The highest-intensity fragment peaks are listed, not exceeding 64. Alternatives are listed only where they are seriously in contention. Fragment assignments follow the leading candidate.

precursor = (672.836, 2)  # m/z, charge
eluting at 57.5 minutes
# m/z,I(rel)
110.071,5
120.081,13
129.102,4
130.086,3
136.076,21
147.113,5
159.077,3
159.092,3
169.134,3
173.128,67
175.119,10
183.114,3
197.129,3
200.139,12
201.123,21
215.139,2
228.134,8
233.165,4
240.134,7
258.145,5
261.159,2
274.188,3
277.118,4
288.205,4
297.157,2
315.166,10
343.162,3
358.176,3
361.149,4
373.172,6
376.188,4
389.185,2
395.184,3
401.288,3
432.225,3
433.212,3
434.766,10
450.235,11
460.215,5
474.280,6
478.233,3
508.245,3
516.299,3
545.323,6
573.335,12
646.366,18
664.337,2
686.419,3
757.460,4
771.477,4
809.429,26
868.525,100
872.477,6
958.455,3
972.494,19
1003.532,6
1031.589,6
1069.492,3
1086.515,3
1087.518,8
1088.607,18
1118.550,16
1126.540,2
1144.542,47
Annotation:
m/z 175.119: y1
m/z 288.205: y2
m/z 474.280: y3
m/z 545.323: y4
m/z 646.366: y5
m/z 809.429: y6
m/z 972.494: y7
m/z 1087.518: y8
m/z 1144.542: y9
m/z 201.123: b2
m/z 258.145: b3
m/z 373.172: b4
m/z 478.233: y7-NH3²⁺
m/z 1126.540: y9-H2O
m/z 183.114: b2-H2O
m/z 240.134: b3-H2O
m/z 173.128: a2
m/z 136.076: Imm-Y
m/z 159.092: Imm-W
Suggested sequence: SLGDYYTAWIR
How sure: 99%
Modified residues: none | Calculated monoisotopic mass: 1343.6510 Da | Intensity explained: 46% | Bond coverage: 9 of 10 | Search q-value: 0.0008 | Measured neutral mass: 1343.657 Da | Residues the ladder does not order: S1-L2

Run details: Sample from Scophthalmus maximus. Sample details: material: liver lipid droplets; time: 48 hours post-injection; treatment: PBS injection (control). The protein sample was treated with trypsin for digestion. The fragmentation method was HCD, and the measurements were made on Q Exactive HF.